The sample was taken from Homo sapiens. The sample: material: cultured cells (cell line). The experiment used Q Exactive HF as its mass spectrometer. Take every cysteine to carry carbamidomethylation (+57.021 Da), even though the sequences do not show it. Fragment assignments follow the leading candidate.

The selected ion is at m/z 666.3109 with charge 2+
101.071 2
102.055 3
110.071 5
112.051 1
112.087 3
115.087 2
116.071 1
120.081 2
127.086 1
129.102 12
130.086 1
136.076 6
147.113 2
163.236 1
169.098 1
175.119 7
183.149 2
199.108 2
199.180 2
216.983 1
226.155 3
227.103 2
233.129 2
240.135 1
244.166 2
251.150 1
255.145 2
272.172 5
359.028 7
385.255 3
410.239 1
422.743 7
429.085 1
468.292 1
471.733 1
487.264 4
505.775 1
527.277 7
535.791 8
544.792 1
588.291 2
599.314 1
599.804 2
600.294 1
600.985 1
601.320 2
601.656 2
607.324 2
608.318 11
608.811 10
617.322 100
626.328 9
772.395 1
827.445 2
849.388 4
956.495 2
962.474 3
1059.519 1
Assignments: 175.12 y1+ +R | 272.17 y2+ +P | 385.26 y3+ +L | 471.73 y7++ | 255.15 y2-NH3+ | 468.29 y4-H3PO4+ | 422.74 y7-H3PO4++ | 487.26 y8-H3PO4++ | 535.79 y9-H3PO4++ | 849.39 b7-H3PO4+ | 962.47 b8-H3PO4+ | 1059.52 b9-H3PO4+ | 233.13 a2+ | 617.32 parent-H3PO4++ | 199.11 internal PE-CO | 227.10 internal PE | 102.06 immonium E | 112.09 immonium R-NH3 | 136.08 immonium Y
First choice: YPEGYRT(ph)LPR
Assignment confidence: confident
Modified residues: phosphorylation on T7 | Theoretical neutral mass: 1330.6071 Da | Protein match: Pleckstrin homology domain-containing family A member 5 (PLEKHA5, Q9HAU0) | Organism: Homo sapiens | Observed mass: 1330.607 Da